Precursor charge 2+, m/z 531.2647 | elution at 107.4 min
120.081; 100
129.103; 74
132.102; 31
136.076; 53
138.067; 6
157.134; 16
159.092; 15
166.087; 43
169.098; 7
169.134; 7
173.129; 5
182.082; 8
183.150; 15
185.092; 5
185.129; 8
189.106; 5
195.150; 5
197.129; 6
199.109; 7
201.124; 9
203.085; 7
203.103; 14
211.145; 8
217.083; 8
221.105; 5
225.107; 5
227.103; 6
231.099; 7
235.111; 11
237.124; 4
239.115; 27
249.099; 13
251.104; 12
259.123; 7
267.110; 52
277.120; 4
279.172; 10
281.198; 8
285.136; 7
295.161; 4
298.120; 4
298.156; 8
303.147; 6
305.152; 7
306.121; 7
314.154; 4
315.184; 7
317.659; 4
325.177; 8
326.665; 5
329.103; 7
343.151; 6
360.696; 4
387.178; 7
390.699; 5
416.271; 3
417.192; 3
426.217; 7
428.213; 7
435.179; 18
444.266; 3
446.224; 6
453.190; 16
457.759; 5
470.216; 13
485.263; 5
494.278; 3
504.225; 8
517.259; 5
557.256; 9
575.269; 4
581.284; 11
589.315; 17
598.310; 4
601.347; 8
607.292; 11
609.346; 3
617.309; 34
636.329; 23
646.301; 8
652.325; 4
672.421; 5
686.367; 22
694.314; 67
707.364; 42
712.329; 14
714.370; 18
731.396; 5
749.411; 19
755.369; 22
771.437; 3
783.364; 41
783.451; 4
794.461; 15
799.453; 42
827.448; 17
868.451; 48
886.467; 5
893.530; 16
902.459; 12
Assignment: HEWKMALF
Certainty: firm, 99%
Other candidates: none found
Elemental formula: C51H72N12O11S; Bond coverage: 6 of 7; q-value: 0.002; Organism: Homo sapiens; Neutral mass: 1060.515 Da; Residues whose order the peaks leave open: H1-E2
Marked peaks: F immonium = 120.081 | b5-H2O = 694.314 | b2 = 267.110 | y1 = 166.087 | b6 = 783.364 | a2 = 239.115 | a6 = 755.369 | b3-H2O = 435.179 | b3 = 453.190 | W immonium = 159.092 | b5 = 712.329 | b2-H2O = 249.099 | b4 = 581.284 | y2 = 279.172 | internal-WKM = 446.224 | internal-WKMA = 517.259 | internal-EWKM = 575.269 | internal-KMAL = 444.266 | y5 = 609.346

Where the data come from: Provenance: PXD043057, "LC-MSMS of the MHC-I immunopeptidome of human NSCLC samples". Sample species: Homo sapiens. Sample conditions: material: lung tumor tissue; clinical group: non-small cell lung carcinoma; extract: MHC class I immunoprecipitation (W6/32), eluted peptides. A protease was not used on the sample before the peptides were measured. What were the spectra measured on? orbitrap.